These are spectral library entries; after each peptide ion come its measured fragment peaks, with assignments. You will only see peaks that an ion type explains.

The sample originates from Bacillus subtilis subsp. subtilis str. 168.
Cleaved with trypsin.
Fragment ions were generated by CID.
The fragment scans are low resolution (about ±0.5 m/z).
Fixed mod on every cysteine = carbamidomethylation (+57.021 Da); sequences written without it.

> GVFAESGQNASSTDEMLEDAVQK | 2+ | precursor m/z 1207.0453
560.50|200 <y5>
689.41|253 <y6>
802.49|353 <y7>
933.61|552 <y8>
944.56|247 <b10-NH3>
961.53|383 <b10>
1048.64|206 <b11>
1062.61|275 <y9>
1129.45|226 <y21²⁺>
1177.56|451 <y10>
1198.50|246 <prec-H2O²⁺>
1278.69|316 <y11>
1365.73|871 <y12>
1366.83|504 <y12 13C>
1452.78|999 <y13>
1453.85|439 <y13 13C>
1523.83|475 <y14>
1524.89|243 <y14 13C>
1637.87|417 <y15>
1638.84|284 <y15 13C>
1822.97|284 <y17>
1909.97|295 <y18>
Probability: 0.99